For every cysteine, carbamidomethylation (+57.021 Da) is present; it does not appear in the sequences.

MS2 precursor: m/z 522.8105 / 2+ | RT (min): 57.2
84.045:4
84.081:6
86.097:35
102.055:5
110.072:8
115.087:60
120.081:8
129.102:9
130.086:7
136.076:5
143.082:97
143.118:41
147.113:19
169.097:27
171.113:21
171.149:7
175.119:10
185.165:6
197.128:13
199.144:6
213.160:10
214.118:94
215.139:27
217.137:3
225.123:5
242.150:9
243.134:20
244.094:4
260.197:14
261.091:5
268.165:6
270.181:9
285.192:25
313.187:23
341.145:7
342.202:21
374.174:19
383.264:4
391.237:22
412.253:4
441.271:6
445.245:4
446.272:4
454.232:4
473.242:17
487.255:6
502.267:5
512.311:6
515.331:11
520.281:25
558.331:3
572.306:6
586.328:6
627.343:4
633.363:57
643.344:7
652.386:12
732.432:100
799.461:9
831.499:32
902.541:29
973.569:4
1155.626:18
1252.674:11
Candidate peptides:
* AAAVVLEMIK: very high
PTMs: none
Formula: C47H85N11O13S
Calculated mass: 1043.6049 Da
Error: +1.5 ppm
Cleavages seen: 9 of 9
Organism: Sordaria macrospora
Measured neutral mass: 1043.606 Da
Assigned peaks: {"y6": 732.43, "b2": 143.08, "b3": 214.12, "a2": 115.09, "y5": 633.36, "int AV-CO": 143.12, "L/I immonium": 86.10, "y7": 831.50, "y8": 902.54, "int LE-CO": 215.14, "y4": 520.28, "a4": 285.19, "b4": 313.19, "y3": 391.24, "int AV": 171.11, "int VLE": 342.20, "int LE": 243.13, "int LEM": 374.17, "y1": 147.11, "int VLEM": 473.24, "y2": 260.20, "int VL": 213.16, "int AVV": 270.18, "y1-H2O": 129.10, "int AAV": 242.15, "int VV-CO": 171.15, "y1-NH3": 130.09, "int VL-CO": 185.17, "K-NH3 immonium": 84.08, "int VV": 199.14, "int LEMI": 487.26, "int VVLE": 441.27, "int LE-H2O": 225.12, "E immonium": 102.06, "y4-H2O": 502.27, "int EM": 261.09, "E-H2O immonium": 84.05, "b5": 412.25, "y9": 973.57, "int AVVL": 383.26}

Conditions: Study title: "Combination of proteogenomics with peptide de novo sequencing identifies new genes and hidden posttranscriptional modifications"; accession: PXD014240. The sample was obtained from Sordaria macrospora. Recorded for this sample: strain: R19027 (wild type); genotype: wild type; genome: PRJNA391581; material: mycelium; time: 7 days; medium: BMM liquid medium; method: trypsin digestion, pH 8. Digestion of the proteins employed trypsin.